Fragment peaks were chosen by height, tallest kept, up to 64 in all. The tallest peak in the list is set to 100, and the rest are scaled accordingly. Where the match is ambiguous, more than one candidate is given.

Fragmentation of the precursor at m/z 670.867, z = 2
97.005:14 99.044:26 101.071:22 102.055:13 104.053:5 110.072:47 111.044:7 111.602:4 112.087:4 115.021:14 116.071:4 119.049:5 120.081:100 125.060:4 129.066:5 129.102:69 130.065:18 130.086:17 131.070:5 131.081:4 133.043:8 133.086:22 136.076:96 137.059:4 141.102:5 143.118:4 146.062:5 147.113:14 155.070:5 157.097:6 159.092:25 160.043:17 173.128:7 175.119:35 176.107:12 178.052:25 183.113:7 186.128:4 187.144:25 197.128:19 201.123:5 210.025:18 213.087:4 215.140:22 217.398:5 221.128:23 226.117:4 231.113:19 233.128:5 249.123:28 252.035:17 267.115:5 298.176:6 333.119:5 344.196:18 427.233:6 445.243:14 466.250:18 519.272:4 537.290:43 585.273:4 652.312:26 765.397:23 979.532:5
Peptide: FTITIIDAPGHR, probability 99%
Monoisotopic mass: 1339.7248 Da; Precursor neutral mass: 1339.719 Da; Order taken from the database: F1-T2, T4-I5, P9-H11
Annotation:
ion	m/z
y1	175.119
y4	466.250
y5	537.290
y6	652.312
y7	765.397
y9	979.532
b2	249.123
b2-H2O	231.113
b3-H2O	344.196
b4-H2O	445.243
a2	221.128
internal-APG	226.117
H immonium	110.072
R-NH3 immonium	112.087
F immonium	120.081

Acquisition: Sampled organism(s): Xenopus laevis. Conditions of this sample: material: oocyte lysate, cross-linked, size-exclusion void-volume fractions; time: stage II oocyte. Proteins were cut into peptides with trypsin. Data were collected on Q Exactive.